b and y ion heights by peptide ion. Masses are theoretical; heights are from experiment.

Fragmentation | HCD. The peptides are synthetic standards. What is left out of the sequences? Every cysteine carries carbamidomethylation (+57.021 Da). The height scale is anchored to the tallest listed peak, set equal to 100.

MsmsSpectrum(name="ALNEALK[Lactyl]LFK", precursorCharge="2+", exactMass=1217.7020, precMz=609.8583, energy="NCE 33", mz=[147.113,185.128,294.181,299.171,360.736,407.265,428.214,499.251,517.798,607.381,612.335,720.465,791.503,812.451,920.545,1034.588,1147.672], intensity=[22.7,44.0,31.6,16.6,1.1,37.5,17.1,3.9,1.5,48.1,1.6,55.1,81.4,1.4,45.1,100.0,2.4], ion=["y1+","b2+","y2+","b3+","y5++","y3+","b4+","b5+","y8++","y4+","b6+","y5+","y6+","b7+","y7+","y8+","y9+"])

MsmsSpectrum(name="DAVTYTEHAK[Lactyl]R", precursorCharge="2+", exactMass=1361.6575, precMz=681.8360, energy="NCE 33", mz=[175.119,187.071,286.140,387.187,488.746,539.270,583.331,588.804,712.374,813.421,976.485,1077.532], intensity=[37.0,35.6,29.6,19.2,16.3,34.4,20.7,30.7,25.2,62.3,57.1,100.0], ion=["y1+","b2+","b3+","b4+","y7++","y8++","y4+","y9++","y5+","y6+","y7+","y8+"])

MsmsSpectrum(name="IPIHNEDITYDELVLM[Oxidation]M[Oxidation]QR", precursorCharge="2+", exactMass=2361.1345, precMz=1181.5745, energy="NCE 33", mz=[175.119,211.144,303.178,324.228,450.213,461.287,575.330,597.248,704.373,710.332,819.400,932.484,1019.964,1051.527,1166.554,1311.622,1329.618,1430.665,1543.750,1652.817], intensity=[70.5,55.0,32.3,16.9,23.0,78.7,52.2,14.2,21.9,18.4,100.0,47.5,29.5,21.0,21.0,29.6,34.1,36.0,17.7,24.9], ion=["y1+","b2+","y2+","b3+","y3+","b4+","b5+","y4+","b6+","y5+","b7+","b8+","y16++","y8+","y9+","b11+","y10+","y11+","y12+","b14+"])

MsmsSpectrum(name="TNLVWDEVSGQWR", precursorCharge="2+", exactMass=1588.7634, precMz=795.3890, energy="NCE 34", mz=[175.119,216.098,329.182,361.198,428.250,546.278,633.310,732.379,861.421,957.468,976.448,1162.528,1261.596], intensity=[100.0,67.2,38.4,2.9,6.1,61.9,8.1,8.9,13.4,3.5,22.3,45.9,14.0], ion=["y1+","b2+","b3+","y2+","b4+","y4+","y5+","y6+","y7+","b8+","y8+","y9+","y10+"])

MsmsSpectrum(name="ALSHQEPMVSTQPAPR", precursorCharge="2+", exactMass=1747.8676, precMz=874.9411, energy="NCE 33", mz=[175.119,185.128,272.172,343.209,409.219,440.262,537.278,568.320,666.321,669.368,739.359,739.364,756.400,782.880,839.422,855.468,894.414,986.509,993.482,1083.562,1212.604,1309.620,1340.663,1477.710,1477.722,1564.754], intensity=[3.0,2.8,3.1,1.0,11.5,11.4,19.5,2.4,21.6,2.6,11.4,11.4,13.2,4.2,1.4,5.9,1.1,3.6,2.6,100.0,40.3,1.9,29.2,2.8,2.8,2.0], ion=["y1+","b2+","y2+","y3+","b4+","y4+","b5+","y5+","b6+","y6+","b14++","y13++","y7+","y14++","y15++","y8+","b8+","y9+","b9+","y10+","y11+","b12+","y12+","b14+","y13+","y14+"])

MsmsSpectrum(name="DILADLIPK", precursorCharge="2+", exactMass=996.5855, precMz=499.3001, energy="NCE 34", mz=[147.113,229.118,244.166,342.202,357.250,385.245,413.239,470.334,528.266,585.361,641.350,656.398,769.482], intensity=[6.3,38.9,100.0,9.2,6.2,21.7,40.2,4.8,2.1,9.1,1.3,24.2,25.5], ion=["y1+","b2+","y2+","b3+","y3+","y7++","b4+","y4+","b5+","y5+","b6+","y6+","y7+"])

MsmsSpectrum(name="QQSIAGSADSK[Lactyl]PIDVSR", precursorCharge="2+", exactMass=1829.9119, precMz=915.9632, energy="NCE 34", mz=[175.119,257.124,262.151,344.156,361.219,457.241,476.246,528.278,623.817,672.331,686.383,886.499,973.531,1088.558,1159.595,1246.627,1303.649,1374.686,1487.770,1574.802], intensity=[30.8,30.1,17.9,19.8,61.5,4.4,22.6,3.0,2.5,3.1,98.9,14.8,69.2,38.0,30.9,36.6,100.0,98.0,11.1,39.5], ion=["y1+","b2+","y2+","b3+","y3+","b4+","y4+","b5+","y11++","b7+","y6+","y7+","y8+","y9+","y10+","y11+","y12+","y13+","y14+","y15+"])

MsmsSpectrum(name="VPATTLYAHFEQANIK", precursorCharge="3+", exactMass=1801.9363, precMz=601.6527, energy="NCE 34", mz=[147.113,197.128,260.197,268.166,287.171,369.213,374.240,445.277,470.261,493.756,529.275,573.336,610.807,667.349,702.378,715.359,717.872,768.396,772.381,803.915,849.446,852.441,986.505,1057.542,1220.606,1333.690,1434.738], intensity=[90.7,42.0,47.9,11.3,5.0,18.0,17.5,22.9,5.4,46.3,24.0,20.4,28.5,31.8,48.7,5.4,32.3,94.3,6.3,89.4,100.0,19.2,88.4,67.0,51.0,15.6,5.5], ion=["y1+","b2+","y2+","b3+","y5++","b4+","y3+","y4+","b5+","y8++","y9++","y5+","y10++","y11++","y6+","b13++","y12++","y13++","b14++","y14++","y7+","y15++","y8+","y9+","y10+","y11+","y12+"])

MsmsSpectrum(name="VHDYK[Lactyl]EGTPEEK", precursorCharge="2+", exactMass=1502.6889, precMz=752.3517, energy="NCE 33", mz=[147.113,237.135,276.155,352.162,502.251,515.225,603.298,660.320,702.818,715.341,789.362,844.384,901.405,989.479,1002.453,1152.542,1228.548,1267.569], intensity=[36.6,82.6,28.7,47.8,100.0,7.3,11.7,27.2,45.3,14.0,18.7,12.1,8.7,17.0,12.9,25.2,4.8,54.6], ion=["y1+","b2+","y2+","b3+","y4+","b4+","y5+","y6+","y11++","b5+","y7+","b6+","b7+","y8+","b8+","y9+","b10+","y10+"])

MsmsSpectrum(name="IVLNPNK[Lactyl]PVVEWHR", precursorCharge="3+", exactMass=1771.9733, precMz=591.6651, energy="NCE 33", mz=[175.119,213.160,312.178,326.244,363.688,413.222,426.253,440.287,461.748,498.257,561.806,618.828,627.300,651.382,667.354,724.376,726.368,825.437,851.499,922.489,1122.605,1236.648,1333.701], intensity=[13.6,33.2,4.8,4.7,1.7,5.9,1.2,3.3,6.2,14.6,6.2,3.2,17.0,1.3,35.7,2.1,22.9,7.4,2.1,100.0,12.4,4.4,7.1], ion=["y1+","b2+","y2+","b3+","y5++","y6++","b7++","b4+","y7++","y3+","y8++","y9++","y4+","b6+","y10++","y11++","y5+","y6+","b7+","y7+","y8+","y9+","y10+"])

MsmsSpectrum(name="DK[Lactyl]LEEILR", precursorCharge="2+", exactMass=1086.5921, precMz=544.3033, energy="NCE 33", mz=[175.119,288.203,316.150,401.287,429.234,486.790,530.330,558.277,659.372,687.320,772.456,972.572], intensity=[12.5,7.6,38.5,9.3,8.0,2.1,20.1,1.0,60.1,0.6,100.0,0.4], ion=["y1+","y2+","b2+","y3+","b3+","y7++","y4+","b4+","y5+","b5+","y6+","y7+"])

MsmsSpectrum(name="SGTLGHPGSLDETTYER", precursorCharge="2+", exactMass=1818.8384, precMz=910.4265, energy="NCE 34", mz=[175.119,246.108,553.273,634.294,669.320,702.823,798.363,913.390,1026.474,1113.506,1170.527,1267.580,1353.628,1404.639,1461.661], intensity=[12.7,6.1,21.9,6.6,5.8,2.2,16.6,5.0,3.4,3.0,12.6,100.0,2.9,3.1,3.8], ion=["y1+","b3+","b6+","y11++","y5+","y12++","y6+","y7+","y8+","y9+","y10+","y11+","b14+","y12+","y13+"])